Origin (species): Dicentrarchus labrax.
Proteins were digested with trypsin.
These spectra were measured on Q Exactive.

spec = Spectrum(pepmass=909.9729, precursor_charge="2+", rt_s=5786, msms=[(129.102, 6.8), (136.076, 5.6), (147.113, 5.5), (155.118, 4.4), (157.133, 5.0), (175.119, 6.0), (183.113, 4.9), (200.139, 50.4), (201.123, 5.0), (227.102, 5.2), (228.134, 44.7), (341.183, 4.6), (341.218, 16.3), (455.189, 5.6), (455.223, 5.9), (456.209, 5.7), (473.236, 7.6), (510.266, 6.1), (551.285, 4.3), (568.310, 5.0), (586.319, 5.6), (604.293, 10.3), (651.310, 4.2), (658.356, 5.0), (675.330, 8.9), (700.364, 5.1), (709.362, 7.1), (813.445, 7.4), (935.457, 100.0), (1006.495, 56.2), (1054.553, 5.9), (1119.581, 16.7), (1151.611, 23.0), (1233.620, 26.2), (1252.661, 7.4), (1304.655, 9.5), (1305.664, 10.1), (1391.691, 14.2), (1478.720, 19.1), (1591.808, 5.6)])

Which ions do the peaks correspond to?
y(1)	175.12
y(4)	510.27
y(6)	709.36
y(8)	935.46
y(9)	1006.50
y(10)	1119.58
y(11)	1233.62
y(12)	1304.66
y(13)	1391.69
y(14)	1478.72
y(15)	1591.81
b(2)	228.13
b(3)	341.22
b(6)	586.32
b(7)	700.36
b(8)	813.45
y(10)-H2O++	551.29
b(6)-H2O	568.31
a(2)	200.14
internal LS-H2O	183.11
internal LS	201.12
internal PE	227.10
y(12) M+1	1305.66

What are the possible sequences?
* NILSSANLAPEAQFSTR - 0.99

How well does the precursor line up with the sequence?
theoretical_mz=909.9709; error=+2.2 ppm.

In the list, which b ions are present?
b2, b3, b6, b7 and b8.

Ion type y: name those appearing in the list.
y1, y4, y6, y8, y9, y10, y11, y12, y13, y14 and y15.

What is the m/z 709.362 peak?
It is y(6) at m/z 709.362: the last 6 residues (AQFSTR), charge 1+.